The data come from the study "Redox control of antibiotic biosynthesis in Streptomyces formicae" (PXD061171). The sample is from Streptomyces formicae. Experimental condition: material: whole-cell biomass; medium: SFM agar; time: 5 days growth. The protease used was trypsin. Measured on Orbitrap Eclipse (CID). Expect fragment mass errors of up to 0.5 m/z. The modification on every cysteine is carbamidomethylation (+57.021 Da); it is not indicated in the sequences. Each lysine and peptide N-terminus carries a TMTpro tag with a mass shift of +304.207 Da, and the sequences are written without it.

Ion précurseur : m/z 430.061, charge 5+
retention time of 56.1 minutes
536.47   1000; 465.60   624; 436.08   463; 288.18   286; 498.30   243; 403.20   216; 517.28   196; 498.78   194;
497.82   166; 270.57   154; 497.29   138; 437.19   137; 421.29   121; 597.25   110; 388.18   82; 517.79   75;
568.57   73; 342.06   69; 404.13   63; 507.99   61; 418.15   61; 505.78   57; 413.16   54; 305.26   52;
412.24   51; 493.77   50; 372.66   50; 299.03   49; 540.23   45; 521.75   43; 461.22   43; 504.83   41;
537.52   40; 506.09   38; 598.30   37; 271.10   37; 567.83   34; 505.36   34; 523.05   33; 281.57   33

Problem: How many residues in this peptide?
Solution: It has 13 residues.

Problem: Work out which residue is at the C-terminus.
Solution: R = arginine.

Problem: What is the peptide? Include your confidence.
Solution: RAVIEKPFGHDLR
Match probability: 99%
Alternative assignments: none in contention

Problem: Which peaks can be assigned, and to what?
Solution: b9+++ at 536.47, b6+++ at 436.08, y2 at 288.18, y3 at 403.20, y7++ at 421.29, y5 at 597.25, y3 isotope at 404.13, y4 at 540.23, b1 at 461.22, y5 isotope at 598.30

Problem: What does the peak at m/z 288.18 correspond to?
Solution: At m/z 288.18 the ion is y2, which denotes the last 2 residues (LR), charge 1+.